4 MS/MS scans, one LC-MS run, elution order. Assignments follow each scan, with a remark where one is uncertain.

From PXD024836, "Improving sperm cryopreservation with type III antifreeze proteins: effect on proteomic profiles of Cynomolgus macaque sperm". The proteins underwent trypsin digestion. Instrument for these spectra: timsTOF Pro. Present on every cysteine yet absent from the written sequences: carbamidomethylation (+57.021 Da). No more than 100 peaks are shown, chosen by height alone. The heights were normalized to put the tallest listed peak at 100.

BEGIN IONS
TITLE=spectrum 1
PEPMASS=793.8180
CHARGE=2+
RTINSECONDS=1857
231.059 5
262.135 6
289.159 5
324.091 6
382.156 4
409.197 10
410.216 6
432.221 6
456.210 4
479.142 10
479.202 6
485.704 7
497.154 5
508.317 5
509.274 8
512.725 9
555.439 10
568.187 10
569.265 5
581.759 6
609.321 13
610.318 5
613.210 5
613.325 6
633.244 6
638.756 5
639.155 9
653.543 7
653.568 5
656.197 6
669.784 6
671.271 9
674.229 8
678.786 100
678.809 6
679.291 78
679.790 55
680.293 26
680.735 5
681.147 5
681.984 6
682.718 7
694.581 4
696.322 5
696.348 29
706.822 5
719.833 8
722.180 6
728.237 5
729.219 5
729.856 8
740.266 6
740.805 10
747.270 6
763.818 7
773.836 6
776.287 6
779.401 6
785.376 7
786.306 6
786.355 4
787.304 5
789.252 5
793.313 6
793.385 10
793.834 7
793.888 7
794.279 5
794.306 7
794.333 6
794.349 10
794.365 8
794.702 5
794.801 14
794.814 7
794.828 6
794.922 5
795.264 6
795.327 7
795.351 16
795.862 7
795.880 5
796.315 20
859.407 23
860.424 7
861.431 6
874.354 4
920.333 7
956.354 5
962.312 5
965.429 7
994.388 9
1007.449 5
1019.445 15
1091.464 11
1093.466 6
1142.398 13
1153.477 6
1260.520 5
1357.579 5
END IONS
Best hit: DDQ(deam)HACYSTVFDK
Assignment confidence: high
Modified residues: deamidation on Q3 | Molecular formula: C67H95N17O26S | Order not fixed by the main ion series: Q3-H4, T9-V10, D12-K13
Interpreted peaks: 231.06 is b2, 262.14 is y2, 409.20 is y3, 479.14 is b4-H2O, 497.15 is b4, 568.19 is b5, 609.32 is y5, 610.32 is y5 M+1, 669.78 is y11-H2O++, 678.81 is y11++, 696.35 is y6, 728.24 is b6, 859.41 is y7, 1019.45 is y8

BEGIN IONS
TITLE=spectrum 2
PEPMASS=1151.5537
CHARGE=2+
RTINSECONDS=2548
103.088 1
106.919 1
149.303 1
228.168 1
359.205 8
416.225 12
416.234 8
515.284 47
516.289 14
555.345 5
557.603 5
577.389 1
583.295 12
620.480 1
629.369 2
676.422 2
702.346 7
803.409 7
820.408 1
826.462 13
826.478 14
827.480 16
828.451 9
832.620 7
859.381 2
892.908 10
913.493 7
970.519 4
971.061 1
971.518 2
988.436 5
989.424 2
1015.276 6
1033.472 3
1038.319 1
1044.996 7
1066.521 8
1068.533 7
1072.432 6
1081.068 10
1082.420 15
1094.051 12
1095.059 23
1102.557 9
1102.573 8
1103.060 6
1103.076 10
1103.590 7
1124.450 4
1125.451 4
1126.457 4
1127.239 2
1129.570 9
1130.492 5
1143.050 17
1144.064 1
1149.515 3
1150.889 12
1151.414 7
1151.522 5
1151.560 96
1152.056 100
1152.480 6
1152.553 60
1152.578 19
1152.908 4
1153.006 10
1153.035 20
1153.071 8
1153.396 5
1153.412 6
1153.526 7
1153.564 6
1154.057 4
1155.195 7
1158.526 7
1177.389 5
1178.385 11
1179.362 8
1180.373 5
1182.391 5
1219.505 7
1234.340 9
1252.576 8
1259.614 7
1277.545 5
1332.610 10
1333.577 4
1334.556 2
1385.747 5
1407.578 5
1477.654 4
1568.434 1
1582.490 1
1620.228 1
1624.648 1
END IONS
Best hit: TTITTTTTSS(ph)SGLGSPTIVGSPR
Assignment confidence: very low
Could also be: TTITTTTTSSS(ph)GLGSPTIVGSPR (very low); TTITTTTTS(ph)SSGLGSPTIVGSPR (very low)
Too few site-determining ions to place the modification firmly.
Interpreted peaks for the first candidate: 359.21 is y3, 416.23 is y4, 515.28 is y5, 516.29 is y5 M+1, 803.41 is b8-H2O, 826.48 is y8, 892.91 is y18++, 913.49 is y9, 970.52 is y10, 971.52 is y10 M+1, 1102.57 is parent-H3PO4++, 1103.08 is parent-H3PO4++ M+1, 1143.05 is parent-NH3++, 1151.56 is parent++, 1152.06 is parent++ M+1, 1152.55 is parent++ M+2, 1219.51 is b12, 1332.61 is b13

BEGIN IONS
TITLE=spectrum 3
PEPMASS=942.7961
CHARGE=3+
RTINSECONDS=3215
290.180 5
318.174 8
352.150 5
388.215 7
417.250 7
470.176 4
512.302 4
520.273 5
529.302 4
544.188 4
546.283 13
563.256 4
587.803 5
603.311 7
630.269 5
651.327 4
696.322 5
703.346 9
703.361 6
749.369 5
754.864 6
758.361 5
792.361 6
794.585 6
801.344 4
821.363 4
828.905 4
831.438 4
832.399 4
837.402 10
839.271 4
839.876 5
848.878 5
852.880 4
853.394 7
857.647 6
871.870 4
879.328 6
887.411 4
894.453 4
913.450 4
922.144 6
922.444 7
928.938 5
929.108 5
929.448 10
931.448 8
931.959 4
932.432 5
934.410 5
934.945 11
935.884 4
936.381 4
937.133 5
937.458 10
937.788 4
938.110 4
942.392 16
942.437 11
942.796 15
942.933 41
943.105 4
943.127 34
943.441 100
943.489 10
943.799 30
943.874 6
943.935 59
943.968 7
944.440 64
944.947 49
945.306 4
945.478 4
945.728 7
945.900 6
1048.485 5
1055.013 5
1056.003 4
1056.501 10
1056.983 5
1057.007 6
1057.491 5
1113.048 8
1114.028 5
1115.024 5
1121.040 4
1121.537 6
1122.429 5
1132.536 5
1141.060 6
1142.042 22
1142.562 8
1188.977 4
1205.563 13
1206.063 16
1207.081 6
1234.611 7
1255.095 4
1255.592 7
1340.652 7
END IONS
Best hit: FGIVEGLM(ox)TTVHSYTATQKTVDGPSK(carb)
Assignment confidence: very low
Could also be: FGIVEGLM(ox)TTVHSYTATQK(carb)TVDGPSK (very low)
Too few site-determining ions to place the modification firmly.
Interpreted peaks for the first candidate: 290.18 is a3, 318.17 is b3, 417.25 is b4, 546.28 is b5, 587.80 is y11++, 603.31 is b6, 651.33 is b12++, 754.86 is y14-NH3++, 942.80 is parent+++, 943.13 is parent+++ M+1, 1056.00 is y19++, 1056.50 is y19++ M+1, 1057.01 is y19++ M+2, 1132.54 is y21-NH3++, 1141.06 is b21++, 1205.56 is y22++, 1206.06 is y22++ M+1, 1255.10 is y23++, 1255.59 is y23++ M+1

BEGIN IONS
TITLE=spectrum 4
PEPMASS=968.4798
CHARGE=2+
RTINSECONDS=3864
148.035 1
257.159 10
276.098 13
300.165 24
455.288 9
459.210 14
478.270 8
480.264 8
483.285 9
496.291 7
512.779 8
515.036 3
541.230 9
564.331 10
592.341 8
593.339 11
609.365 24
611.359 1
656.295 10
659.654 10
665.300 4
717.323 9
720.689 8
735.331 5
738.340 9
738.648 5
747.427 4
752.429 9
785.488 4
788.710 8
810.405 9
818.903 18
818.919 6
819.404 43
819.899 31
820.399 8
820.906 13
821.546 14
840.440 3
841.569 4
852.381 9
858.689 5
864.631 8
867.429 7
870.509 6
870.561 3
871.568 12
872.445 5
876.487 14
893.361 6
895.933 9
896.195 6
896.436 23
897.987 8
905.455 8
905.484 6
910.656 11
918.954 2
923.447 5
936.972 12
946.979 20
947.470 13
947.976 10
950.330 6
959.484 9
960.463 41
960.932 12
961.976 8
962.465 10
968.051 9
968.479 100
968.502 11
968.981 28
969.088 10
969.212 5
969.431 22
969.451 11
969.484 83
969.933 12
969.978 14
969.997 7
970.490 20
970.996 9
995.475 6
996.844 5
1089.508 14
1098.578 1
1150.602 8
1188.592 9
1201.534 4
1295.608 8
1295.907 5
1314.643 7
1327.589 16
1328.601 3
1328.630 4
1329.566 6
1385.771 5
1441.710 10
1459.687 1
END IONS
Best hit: AGK(carb)PVICATQM(ox)LESMIK
Assignment confidence: very low
Interpreted peaks: 300.17 is b3, 478.27 is y4, 496.29 is b5, 592.34 is b6-NH3, 609.37 is b6, 810.41 is y14-NH3++, 818.90 is y14++, 840.44 is b8, 867.43 is y7, 895.93 is y15-NH3++, 959.48 is parent-H2O++, 968.48 is parent++, 968.98 is parent++ M+1, 995.48 is y8, 1327.59 is y11, 1328.60 is y11 M+1, 1441.71 is b13-NH3